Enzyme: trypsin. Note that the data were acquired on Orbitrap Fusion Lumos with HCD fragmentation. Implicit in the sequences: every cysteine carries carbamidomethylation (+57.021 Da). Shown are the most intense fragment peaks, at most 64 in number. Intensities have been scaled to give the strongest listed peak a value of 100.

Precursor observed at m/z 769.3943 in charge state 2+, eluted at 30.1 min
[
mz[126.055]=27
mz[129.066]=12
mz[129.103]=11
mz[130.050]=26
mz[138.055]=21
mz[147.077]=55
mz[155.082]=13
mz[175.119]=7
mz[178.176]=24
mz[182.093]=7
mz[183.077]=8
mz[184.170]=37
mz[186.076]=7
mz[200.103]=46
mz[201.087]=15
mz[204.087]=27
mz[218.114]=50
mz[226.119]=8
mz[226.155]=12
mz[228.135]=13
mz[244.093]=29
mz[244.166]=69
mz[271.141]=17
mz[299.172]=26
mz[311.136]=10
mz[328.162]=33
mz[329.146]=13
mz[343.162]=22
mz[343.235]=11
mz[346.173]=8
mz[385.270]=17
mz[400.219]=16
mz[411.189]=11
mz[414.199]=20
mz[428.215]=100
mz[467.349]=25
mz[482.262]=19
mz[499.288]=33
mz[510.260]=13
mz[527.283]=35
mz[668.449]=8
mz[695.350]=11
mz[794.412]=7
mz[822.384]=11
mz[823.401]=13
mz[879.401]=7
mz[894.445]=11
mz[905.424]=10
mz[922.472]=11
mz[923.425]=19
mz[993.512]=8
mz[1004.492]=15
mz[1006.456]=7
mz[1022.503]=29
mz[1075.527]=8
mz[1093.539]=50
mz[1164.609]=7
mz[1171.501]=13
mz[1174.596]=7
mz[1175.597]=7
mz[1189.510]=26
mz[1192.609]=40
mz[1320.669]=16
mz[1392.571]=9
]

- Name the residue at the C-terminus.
  Glutamine (Q)

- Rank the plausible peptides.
  GAAAQGQTHTVAVQAQ [near certain, 99%]

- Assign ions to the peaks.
  129.066 b2 | 130.050 y1-NH3 | 147.077 y1 | 182.093 b3-H2O | 200.103 b3 | 201.087 y2-NH3 | 218.114 y2 | 228.135 int VQ | 271.141 b4 | 299.172 int AVQ | 328.162 y3-H2O | 329.146 y3-NH3 | 346.173 y3 | 428.215 y4-NH3 | 822.384 b9 | 905.424 b10-H2O | 1004.492 b11-H2O | 1022.503 b11 | 1075.527 b12-H2O | 1093.539 b12 | 1164.609 a13 | 1174.596 b13-H2O | 1175.597 b13-H2O iso1 | 1192.609 b13 | 1320.669 b14

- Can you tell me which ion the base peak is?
  The peak at m/z 428.215 is the ion y4-NH3, which here means the last 4 residues (VQAQ), charge 1+ after loss of ammonia.